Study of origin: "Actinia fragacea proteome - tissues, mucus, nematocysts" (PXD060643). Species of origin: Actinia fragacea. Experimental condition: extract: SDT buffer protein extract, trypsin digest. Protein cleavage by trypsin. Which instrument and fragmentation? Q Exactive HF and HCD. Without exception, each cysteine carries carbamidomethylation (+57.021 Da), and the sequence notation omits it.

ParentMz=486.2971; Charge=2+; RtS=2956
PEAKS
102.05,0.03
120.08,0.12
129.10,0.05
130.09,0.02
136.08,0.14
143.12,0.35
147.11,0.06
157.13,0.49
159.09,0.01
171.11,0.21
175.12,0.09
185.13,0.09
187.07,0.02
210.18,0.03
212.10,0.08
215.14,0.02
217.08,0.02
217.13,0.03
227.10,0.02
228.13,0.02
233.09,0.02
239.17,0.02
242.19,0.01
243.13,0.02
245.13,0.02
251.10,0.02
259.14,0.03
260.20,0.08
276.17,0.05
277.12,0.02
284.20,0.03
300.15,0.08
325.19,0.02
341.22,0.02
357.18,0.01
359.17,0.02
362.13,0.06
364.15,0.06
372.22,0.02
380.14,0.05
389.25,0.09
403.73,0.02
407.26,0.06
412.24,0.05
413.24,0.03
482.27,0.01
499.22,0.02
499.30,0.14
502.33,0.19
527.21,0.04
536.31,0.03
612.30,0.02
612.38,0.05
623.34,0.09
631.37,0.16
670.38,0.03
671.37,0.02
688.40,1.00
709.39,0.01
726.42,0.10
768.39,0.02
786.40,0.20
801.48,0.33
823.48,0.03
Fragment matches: 175.12 y1+ | 276.17 y2+ | 389.25 y3+ | 502.33 y4+ | 631.37 y5+ | 688.40 y6+ | 801.48 y7+ | 171.11 b2+ | 284.20 b3+ | 341.22 b4+ | 259.14 y2-NH3+ | 372.22 y3-NH3+ | 670.38 y6-H2O+ | 671.37 y6-NH3+ | 143.12 a2+ | 187.07 int. GE | 215.14 int. IT | 243.13 int. EI | 300.15 int. IGE | 413.24 int. LIGE | 102.05 imm. E
Possible peptides:
1) GLIGEIITR | 0.99
Chemical formula: C43H78N12O13
Matched intensity: 53%
Bond coverage: 7 of 8
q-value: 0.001
From protein: Nucleoside diphosphate kinase (LOC116297553, A0A6P8IAB7)
Measured neutral mass: 970.580 Da
Residues whose order the peaks leave open: G1-L2